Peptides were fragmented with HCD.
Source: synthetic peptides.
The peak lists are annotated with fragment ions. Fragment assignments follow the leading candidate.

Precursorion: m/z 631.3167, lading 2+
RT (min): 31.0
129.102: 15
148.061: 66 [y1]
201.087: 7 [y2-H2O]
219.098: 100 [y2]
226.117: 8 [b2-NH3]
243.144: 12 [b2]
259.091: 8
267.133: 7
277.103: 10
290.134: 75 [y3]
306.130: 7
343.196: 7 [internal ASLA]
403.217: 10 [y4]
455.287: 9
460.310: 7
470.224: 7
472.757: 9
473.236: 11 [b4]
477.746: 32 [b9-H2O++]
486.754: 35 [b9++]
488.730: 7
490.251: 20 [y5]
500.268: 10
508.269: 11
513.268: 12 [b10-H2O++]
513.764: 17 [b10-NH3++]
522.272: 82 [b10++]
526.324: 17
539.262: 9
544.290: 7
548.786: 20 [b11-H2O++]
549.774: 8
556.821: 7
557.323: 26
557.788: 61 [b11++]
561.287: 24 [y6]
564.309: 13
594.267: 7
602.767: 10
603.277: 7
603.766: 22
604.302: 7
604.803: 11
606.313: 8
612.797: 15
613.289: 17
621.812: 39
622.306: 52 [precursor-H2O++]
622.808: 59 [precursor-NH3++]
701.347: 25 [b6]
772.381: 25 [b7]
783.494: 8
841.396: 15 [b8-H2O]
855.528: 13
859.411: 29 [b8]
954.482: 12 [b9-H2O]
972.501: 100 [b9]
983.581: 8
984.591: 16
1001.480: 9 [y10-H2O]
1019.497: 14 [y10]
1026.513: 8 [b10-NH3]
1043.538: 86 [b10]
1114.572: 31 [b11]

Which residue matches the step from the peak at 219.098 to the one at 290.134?
gap=71.036; residue=alanine (A); residue mass=71.037

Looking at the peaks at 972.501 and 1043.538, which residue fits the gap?
Taking the difference yields 71.037, in agreement with alanine (A), residue mass 71.037.

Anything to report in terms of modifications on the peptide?
No modification to report.

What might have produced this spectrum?
NKTEDLASLAAE [almost certain]

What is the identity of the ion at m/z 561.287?
The peak at m/z 561.287 belongs to y6, i.e. the last 6 residues (ASLAAE), charge 1+.

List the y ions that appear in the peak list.
y1, y2, y3, y4, y5, y6 and y10.